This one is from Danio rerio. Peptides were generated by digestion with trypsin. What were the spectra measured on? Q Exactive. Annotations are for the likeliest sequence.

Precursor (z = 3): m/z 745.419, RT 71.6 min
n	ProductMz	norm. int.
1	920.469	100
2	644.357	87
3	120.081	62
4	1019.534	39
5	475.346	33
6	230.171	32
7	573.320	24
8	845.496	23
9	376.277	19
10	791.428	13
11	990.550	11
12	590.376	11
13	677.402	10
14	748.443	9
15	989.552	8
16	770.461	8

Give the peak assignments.
120.081: imm. F
230.171: whole tag
376.277: y1
475.346: y2
573.320: b4
590.376: y3
644.357: b5
677.402: y4
748.443: y5
791.428: b6
845.496: y6
920.469: b7
989.552: y8
1019.534: b8

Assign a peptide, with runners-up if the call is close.
  [TMT6plex]-ASGQAFEVILGSPASDVK[TMT6plex] (confidence 99%)

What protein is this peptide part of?
Stathmin (stmn1a, Q1RLQ1), residues 16 to 33.